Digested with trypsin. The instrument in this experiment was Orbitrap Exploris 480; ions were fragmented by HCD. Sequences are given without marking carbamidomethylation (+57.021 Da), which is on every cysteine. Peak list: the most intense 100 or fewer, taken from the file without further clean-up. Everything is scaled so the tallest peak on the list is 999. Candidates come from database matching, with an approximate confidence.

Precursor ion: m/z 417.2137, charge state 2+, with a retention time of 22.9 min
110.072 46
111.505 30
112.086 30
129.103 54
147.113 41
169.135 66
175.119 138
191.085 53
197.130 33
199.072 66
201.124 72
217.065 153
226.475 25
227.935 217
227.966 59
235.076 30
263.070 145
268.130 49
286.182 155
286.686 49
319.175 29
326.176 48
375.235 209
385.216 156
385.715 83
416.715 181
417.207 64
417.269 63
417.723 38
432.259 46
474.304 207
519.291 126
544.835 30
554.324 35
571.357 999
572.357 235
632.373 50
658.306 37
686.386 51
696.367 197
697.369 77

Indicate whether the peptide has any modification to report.
Yes, specifically oxidation on M1.

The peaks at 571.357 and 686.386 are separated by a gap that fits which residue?
The gap equals 115.029 and corresponds to aspartate (D), which has a residue mass of 115.027.

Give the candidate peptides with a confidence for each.
M(ox)DPVSLR - high

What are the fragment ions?
mz,ion
112.086,imm(R-NH3)
169.135,internal PV-CO
175.119,y1
197.130,internal PV
199.072,b2-CH4SO
201.124,internal SL
235.076,a2
263.070,b2
286.182,y5(2+)
286.686,y5(2+)+i
375.235,y3
385.216,parent-CH4SO(2+)
385.715,parent-CH4SO(2+)+i
474.304,y4
571.357,y5
572.357,y5+i
686.386,y6

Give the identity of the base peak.
Ion: y5. m/z: 571.357. Corresponds to the last 5 residues (PVSLR), charge 1+.

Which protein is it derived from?
G protein-regulated inducer of neurite outgrowth 1 isoform X1 (Gprin1, A0AAX6NT99, Heterocephalus glaber), residues 421 to 427.

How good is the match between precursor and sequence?
The mass error is +1.9 ppm, as the calculated m/z is 417.2129.